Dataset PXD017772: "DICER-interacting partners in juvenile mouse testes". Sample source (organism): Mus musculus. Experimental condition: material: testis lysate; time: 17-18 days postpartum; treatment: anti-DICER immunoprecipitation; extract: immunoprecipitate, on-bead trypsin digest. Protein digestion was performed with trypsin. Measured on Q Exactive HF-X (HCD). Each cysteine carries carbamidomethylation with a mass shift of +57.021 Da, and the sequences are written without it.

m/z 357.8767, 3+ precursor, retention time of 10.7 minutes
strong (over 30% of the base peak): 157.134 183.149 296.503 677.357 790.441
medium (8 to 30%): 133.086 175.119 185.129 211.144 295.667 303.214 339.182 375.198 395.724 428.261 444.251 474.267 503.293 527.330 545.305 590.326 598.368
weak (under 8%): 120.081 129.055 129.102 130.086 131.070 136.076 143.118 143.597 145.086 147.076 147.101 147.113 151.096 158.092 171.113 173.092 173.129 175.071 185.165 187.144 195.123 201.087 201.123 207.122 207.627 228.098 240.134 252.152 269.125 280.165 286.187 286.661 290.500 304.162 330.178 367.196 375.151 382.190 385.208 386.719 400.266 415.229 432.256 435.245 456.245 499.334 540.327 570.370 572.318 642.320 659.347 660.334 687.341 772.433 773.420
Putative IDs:
1. ALPLSSAEKR, probability 99%
Mods: none | Calculated monoisotopic mass: 1070.6084 Da | Explained intensity: 80% | Bonds covered: 8 of 9 | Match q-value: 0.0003 | Taxon: Mus musculus | Observed mass: 1070.608 Da
Interpreted peaks:
175.119: y1 +R
303.214: y2 +K
432.256: y3 +E
503.293: y4 +A
252.152: y4++
590.326: y5 +S
295.667: y5++
677.357: y6 +S
339.182: y6++
790.441: y7 +L
395.724: y7++
444.251: y8++ +P
296.503: y8+++
185.129: b2 +AL
158.092: y1-NH3
286.187: y2-NH3
143.597: y2-NH3++
415.229: y3-NH3
207.627: y3-H2O++
572.318: y5-H2O
286.661: y5-H2O++
659.347: y6-H2O
660.334: y6-NH3
330.178: y6-H2O++
772.433: y7-H2O
773.420: y7-NH3
386.719: y7-H2O++
435.245: y8-H2O++
157.134: a2
147.076: int. SS-CO
173.092: int. AE-CO
173.129: int. LS-CO
175.071: int. SS
183.149: int. LP-CO
201.087: int. AE
201.123: int. LS
211.144: int. LP
375.151: int. SSAE
385.208: int. PLSS
456.245: int. PLSSA